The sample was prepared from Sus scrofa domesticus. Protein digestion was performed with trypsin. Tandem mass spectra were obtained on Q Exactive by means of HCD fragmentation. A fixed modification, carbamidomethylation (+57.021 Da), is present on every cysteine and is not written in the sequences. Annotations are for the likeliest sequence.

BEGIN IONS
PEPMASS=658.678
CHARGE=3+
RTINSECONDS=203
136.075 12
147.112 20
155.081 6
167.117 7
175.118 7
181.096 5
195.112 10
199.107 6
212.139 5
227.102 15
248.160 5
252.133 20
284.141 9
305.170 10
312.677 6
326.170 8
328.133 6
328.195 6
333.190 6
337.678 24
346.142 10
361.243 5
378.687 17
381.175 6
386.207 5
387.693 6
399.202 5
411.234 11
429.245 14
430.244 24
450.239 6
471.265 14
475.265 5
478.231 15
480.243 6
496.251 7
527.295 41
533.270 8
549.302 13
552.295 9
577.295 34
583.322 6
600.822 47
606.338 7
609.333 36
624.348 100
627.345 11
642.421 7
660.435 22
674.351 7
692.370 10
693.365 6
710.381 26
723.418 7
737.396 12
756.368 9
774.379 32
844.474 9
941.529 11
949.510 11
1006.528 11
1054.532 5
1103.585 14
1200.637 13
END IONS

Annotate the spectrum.
y1 (147.112), y2 (333.190), y3 (430.244), y4 (527.295), y5 (624.348), y5(2+) (312.677), y6 (723.418), y8 (949.510), y8(2+) (475.265), y9 (1006.528), y10 (1103.585), y10(2+) (552.295), y11 (1200.637), y11(2+) (600.822), b3 (328.195), b4 (429.245), b6 (627.345), b7 (774.379), b7(2+) (387.693), b4-18 (411.234), b6-18 (609.333), b6-18(2+) (305.170), b7-64 (710.381), b7-18 (756.368), b7-18(2+) (378.687), internal PG (155.081), internal PP-28 (167.117), internal TP-18 (181.096), internal PP (195.112), internal TP (199.107), internal PE (227.102), internal PPG (252.133), internal PEV (326.170), internal PTM[Oxidation]-18 (328.133), internal PTM[Oxidation] (346.142), internal PGPE (381.175), internal PPGPE (478.231), internal PGPEV (480.243), internal PPGPEV (577.295)

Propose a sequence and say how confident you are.
KAQTPTM[Oxidation]PPGPEVPPPWK
Posterior probability: 99%

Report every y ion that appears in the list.
y1, y2, y3, y4, y5, y6, y8, y9, y10 and y11.

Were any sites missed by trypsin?
After K1; 1 in total.

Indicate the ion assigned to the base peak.
At m/z 624.348: y5, corresponding to the last 5 residues (PPPWK), charge 1+.

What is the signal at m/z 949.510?
The peak at m/z 949.510 is assigned to y8, which represents the last 8 residues (PEVPPPWK), charge 1+.